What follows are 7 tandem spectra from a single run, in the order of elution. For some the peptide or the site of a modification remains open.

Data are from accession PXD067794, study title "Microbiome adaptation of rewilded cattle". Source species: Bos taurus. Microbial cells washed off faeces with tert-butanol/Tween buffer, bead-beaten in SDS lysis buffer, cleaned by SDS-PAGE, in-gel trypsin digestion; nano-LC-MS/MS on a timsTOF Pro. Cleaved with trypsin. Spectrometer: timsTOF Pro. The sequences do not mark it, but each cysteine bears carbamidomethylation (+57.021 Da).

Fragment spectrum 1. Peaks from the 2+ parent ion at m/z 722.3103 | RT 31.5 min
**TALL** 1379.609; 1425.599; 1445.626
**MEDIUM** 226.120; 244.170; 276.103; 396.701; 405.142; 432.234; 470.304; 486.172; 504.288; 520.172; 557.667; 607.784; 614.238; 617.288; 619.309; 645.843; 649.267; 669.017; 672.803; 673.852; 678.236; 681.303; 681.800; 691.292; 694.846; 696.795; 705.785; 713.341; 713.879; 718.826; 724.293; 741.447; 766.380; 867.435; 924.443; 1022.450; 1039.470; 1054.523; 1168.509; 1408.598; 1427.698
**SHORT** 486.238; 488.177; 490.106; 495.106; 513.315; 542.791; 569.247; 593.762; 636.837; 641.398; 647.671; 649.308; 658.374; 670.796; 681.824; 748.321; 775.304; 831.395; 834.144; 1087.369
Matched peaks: none
Top candidate: unknown
Neutral mass: 1442.606 Da

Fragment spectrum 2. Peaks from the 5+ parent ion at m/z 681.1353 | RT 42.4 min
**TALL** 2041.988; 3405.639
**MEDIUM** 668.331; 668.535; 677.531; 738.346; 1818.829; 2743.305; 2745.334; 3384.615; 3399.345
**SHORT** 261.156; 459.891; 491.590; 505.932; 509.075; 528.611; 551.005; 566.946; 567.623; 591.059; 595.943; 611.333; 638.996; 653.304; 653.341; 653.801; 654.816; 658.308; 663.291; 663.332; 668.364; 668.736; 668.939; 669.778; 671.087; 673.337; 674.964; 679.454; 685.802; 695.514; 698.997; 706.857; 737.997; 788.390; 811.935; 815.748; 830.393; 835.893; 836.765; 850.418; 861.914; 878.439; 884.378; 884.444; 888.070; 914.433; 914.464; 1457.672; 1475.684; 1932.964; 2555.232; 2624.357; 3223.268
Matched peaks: none
Top candidate: unidentified
Neutral mass: 3400.640 Da

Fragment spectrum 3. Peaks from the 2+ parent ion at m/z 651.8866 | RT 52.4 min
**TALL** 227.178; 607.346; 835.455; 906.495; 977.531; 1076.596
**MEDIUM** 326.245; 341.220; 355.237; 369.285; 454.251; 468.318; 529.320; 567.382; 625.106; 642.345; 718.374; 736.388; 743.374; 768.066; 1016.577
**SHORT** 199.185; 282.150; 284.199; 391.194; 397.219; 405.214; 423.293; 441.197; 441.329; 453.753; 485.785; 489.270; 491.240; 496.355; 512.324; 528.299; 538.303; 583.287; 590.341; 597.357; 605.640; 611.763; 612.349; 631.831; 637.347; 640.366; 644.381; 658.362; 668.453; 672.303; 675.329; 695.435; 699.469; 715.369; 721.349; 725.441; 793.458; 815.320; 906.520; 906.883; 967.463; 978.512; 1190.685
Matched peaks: none
Top candidate: unidentified
Neutral mass: 1301.759 Da

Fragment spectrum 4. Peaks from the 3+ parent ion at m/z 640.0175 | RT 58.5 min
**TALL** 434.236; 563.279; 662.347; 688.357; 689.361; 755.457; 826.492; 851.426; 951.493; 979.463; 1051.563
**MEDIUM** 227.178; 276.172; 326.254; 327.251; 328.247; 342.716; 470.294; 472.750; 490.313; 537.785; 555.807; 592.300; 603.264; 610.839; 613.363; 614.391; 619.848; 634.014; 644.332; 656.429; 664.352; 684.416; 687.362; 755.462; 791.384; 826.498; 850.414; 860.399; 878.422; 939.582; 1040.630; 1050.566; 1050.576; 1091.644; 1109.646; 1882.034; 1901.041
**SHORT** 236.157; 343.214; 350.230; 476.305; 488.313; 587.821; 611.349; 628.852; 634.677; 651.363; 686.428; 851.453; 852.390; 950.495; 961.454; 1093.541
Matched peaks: none
Top candidate: no confident match
Neutral mass: 1917.031 Da

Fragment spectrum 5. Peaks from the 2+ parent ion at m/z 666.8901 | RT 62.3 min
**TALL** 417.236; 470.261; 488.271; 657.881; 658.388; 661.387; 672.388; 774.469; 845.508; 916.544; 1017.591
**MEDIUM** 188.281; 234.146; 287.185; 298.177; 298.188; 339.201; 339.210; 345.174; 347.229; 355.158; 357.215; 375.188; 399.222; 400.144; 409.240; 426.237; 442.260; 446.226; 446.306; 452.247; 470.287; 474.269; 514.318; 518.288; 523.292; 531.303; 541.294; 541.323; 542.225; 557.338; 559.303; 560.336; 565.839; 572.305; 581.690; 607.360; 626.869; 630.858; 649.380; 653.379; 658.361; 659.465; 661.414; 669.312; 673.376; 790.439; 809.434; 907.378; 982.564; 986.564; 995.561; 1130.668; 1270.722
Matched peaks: none
Top candidate: none found
Neutral mass: 1331.766 Da

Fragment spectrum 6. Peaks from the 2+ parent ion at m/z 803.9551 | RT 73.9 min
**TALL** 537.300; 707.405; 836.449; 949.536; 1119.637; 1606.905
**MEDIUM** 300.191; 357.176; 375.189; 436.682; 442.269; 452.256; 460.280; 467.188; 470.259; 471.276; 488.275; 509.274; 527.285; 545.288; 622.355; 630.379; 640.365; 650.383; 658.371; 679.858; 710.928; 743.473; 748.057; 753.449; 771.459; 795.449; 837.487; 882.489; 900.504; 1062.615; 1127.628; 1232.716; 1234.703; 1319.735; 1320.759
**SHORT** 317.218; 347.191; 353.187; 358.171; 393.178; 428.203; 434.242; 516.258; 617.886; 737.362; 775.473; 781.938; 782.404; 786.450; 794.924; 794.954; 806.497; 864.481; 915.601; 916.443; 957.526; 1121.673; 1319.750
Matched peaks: none
Top candidate: unassigned
Neutral mass: 1605.896 Da

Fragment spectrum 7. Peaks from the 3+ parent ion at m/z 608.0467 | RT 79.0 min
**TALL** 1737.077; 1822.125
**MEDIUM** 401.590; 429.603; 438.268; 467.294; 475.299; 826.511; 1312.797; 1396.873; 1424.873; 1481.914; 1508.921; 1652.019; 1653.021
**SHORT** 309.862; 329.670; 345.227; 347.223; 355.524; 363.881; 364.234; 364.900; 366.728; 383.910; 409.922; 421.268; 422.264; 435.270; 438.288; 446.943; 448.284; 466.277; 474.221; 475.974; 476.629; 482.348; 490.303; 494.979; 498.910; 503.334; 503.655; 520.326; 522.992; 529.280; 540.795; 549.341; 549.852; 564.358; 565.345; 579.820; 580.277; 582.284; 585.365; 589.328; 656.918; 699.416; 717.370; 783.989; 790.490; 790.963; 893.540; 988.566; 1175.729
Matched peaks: none
Top candidate: unknown
Neutral mass: 1821.118 Da